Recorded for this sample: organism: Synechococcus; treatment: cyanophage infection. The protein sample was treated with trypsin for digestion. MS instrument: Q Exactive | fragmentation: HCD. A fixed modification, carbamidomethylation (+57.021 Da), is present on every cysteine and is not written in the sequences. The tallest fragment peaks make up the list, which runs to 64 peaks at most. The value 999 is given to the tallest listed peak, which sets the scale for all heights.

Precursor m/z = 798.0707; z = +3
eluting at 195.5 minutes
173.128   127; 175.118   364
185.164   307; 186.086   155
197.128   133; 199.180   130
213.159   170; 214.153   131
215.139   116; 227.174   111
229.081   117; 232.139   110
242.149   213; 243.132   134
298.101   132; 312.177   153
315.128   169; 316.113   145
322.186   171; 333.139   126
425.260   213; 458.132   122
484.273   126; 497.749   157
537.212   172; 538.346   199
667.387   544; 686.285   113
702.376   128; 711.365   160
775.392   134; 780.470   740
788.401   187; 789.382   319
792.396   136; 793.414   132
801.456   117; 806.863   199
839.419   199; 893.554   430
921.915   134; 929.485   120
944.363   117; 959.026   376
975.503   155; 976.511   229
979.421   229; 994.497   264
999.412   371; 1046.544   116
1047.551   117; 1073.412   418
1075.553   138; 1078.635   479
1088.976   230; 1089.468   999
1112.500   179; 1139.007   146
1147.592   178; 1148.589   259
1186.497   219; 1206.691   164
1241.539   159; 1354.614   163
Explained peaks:
175.12  y1
312.18  y2
425.26  y3
538.35  y4
667.39  y5
780.47  y6
893.55  y7
1078.64  y9
1206.69  y10
959.03  y16²⁺
229.08  b2
316.11  b3
1073.41  b9
537.21  b9²⁺
1186.50  b10
806.86  b14²⁺
298.10  b3-H2O
458.13  b4-H2O
792.40  precursor-NH3³⁺
186.09  internal-QG
199.18  internal-LI-CO
214.15  internal-LQ-CO
215.14  internal-EL-CO
227.17  internal-LI
242.15  internal-LQ
243.13  internal-EL
484.27  internal-QLIE
711.37  internal-PDKQEL
Matches:
  [+42.0106]-GESCPDKQELQGQLIEILHR: 99%
Monoisotopic mass: 2391.1853 Da
Precursor error: +2.1 ppm
Share of listed intensity explained: 48%
Residues the ladder does not order: G1-E2, P5-E9, G12-Q13